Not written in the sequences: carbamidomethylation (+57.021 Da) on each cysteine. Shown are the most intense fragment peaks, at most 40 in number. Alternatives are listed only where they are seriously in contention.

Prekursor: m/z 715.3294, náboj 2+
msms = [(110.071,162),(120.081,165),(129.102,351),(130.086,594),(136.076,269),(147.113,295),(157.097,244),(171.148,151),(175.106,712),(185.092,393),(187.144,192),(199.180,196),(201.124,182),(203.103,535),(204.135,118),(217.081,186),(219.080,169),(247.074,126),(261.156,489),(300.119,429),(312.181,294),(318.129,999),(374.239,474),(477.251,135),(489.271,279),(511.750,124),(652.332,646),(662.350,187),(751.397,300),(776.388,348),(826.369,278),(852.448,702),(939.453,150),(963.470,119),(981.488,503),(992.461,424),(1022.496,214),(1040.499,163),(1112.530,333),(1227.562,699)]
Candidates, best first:
1. TTDMETVYDLGGK - very strong
Monoisotopic mass: 1428.6443 Da | Explained intensity: 74% | Backbone bonds with an ion: 11 of 12 | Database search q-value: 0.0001 | Protein match: RuvB-like helicase (PSYICH_LOCUS12951, A0A9P0GEB5) | Protein positions: 164-176 | Protein's organism: Psylliodes chrysocephalus | Precursor neutral mass: 1428.644 Da
Ions assigned:
y1-18 129.102
y1-17 130.086
immonium Y 136.076
y1 147.113
a2 175.106
b2-18 185.092
internal-TV 201.124
b2 203.103
y2 204.135
internal-TD 217.081
internal-DM-28 219.080
internal-DM 247.074
y3 261.156
b3-18 300.119
b3 318.129
y4 374.239
y5 489.271
y6 652.332
y7 751.397
y8 852.448
y9-18 963.470
y9 981.488
y10 1112.530
y11 1227.562

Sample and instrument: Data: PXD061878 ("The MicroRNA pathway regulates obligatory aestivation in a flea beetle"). Taxonomy: Psylliodes chrysocephalus. The sample: material: whole body, adult females (pool of 4). The peptides result from digestion with trypsin. The instrument in this experiment was Q Exactive; ions were fragmented by HCD.